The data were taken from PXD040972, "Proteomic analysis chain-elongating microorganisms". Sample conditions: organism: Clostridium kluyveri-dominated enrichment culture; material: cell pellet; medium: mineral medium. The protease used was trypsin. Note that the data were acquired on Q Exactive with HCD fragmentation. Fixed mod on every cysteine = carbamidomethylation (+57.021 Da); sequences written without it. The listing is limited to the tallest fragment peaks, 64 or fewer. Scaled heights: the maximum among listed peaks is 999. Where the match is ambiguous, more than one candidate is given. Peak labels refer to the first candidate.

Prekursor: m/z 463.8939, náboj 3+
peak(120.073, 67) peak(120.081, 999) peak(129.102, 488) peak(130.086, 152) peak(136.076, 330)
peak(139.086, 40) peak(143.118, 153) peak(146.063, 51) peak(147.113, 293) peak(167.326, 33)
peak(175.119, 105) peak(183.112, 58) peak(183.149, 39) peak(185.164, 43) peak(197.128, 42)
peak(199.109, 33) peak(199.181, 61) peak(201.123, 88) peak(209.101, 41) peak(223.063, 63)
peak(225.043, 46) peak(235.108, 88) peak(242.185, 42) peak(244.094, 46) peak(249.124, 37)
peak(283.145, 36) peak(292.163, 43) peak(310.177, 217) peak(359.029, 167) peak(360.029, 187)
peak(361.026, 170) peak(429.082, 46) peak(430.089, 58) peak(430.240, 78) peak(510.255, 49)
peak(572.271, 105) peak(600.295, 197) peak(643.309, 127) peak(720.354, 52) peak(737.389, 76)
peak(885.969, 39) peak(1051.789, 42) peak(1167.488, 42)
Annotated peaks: imm. F = 120.081; y1-H2O = 129.102; y1-NH3 = 130.086; imm. Y = 136.076; y1 = 147.113; b2 = 242.185; NE internal = 244.094; y2-H2O = 292.163; y2 = 310.177; y4 = 572.271; b5 = 600.295; y5 = 643.309
Sequence: KLNEDFADFYK (99%)
Modifications: none | Precursor neutral mass: 1388.660 Da